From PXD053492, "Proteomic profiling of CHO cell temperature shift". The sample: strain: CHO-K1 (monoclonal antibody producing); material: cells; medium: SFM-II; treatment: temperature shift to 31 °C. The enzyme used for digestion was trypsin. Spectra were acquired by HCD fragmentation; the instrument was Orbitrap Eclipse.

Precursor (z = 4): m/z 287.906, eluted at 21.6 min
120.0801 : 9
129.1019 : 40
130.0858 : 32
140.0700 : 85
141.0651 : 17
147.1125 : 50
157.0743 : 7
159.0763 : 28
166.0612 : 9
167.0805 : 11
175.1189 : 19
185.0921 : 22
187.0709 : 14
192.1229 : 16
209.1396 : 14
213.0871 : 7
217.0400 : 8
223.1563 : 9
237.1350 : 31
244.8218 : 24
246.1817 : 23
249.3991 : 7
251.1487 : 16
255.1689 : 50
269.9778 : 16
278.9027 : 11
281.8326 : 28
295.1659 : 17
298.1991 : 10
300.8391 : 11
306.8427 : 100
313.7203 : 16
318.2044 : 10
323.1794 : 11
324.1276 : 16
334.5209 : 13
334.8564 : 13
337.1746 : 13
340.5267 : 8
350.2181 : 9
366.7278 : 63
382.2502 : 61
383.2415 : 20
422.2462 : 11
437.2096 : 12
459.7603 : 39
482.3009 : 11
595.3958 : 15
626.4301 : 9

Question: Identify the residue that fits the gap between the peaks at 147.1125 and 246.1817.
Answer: Delta = 99.0692; match: valine (V) (residue mass 99.0684).

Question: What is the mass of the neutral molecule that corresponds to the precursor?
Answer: By the relation M = (m/z − 1.00728) × 4, M is 1147.595 Da.

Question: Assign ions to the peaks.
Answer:
m/z 147.1125: y1
m/z 246.1817: y2
m/z 383.2415: y3
m/z 192.1229: y3++
m/z 482.3009: y4
m/z 595.3958: y5
m/z 298.1991: y5++
m/z 366.7278: y6++
m/z 244.8218: y6+++
m/z 459.7603: y8++
m/z 306.8427: y8+++
m/z 340.5267: y9+++
m/z 129.1019: y1-H2O
m/z 130.0858: y1-NH3
m/z 422.2462: y7-H2O++
m/z 213.0871: b2-H2O
m/z 324.1276: int GEH
m/z 350.2181: int HLV

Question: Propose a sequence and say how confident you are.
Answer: ETGEHLVHVK
Match confidence: 0.99
Could also be: none

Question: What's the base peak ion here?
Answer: Peak m/z 306.8427 -> y8+++: the last 8 residues (GEHLVHVK), charge 3+.

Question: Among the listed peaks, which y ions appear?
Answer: y1, y2, y3, y4, y5, y6, y8 and y9.

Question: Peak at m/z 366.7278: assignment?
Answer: Ion: y6++. m/z: 366.7278. Corresponds to the last 6 residues (HLVHVK), charge 2+.